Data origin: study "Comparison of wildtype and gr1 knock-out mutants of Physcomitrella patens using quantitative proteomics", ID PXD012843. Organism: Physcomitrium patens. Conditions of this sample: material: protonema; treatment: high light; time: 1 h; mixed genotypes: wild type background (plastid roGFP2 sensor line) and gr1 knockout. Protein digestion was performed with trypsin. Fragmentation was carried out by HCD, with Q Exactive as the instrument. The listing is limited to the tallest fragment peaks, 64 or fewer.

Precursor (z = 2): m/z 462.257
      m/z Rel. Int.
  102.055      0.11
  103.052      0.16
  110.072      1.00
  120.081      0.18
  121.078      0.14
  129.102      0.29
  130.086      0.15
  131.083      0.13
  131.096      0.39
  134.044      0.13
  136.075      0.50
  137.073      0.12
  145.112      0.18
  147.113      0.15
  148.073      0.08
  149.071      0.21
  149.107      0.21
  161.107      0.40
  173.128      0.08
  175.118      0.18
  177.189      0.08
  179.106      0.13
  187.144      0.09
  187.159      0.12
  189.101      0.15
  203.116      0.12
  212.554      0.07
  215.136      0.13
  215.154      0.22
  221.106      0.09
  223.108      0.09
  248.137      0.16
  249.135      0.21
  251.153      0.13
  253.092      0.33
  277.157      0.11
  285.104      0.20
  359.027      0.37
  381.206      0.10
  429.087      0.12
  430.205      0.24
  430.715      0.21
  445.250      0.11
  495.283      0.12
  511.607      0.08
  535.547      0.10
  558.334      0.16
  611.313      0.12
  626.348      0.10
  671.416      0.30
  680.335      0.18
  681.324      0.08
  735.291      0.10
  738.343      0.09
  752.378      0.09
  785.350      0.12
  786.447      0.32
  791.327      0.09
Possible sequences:
1. HDIIGNVR | 98%
Elemental formula: C39H66N14O12; Theoretical neutral mass: 922.4985 Da; Matched intensity: 23%; Backbone bonds with an ion: 5 of 7; Protein: alanine--glyoxylate transaminase (LOC112287430, A9RWB7); Protein positions: 400-407; Measured neutral mass: 922.499 Da; Order taken from the database: G5-V7
Identified fragments: {"imm(H)": 110.072, "y1": 175.118, "b2": 253.092, "y4": 445.250, "y5": 558.334, "y6": 671.416, "y7": 786.447}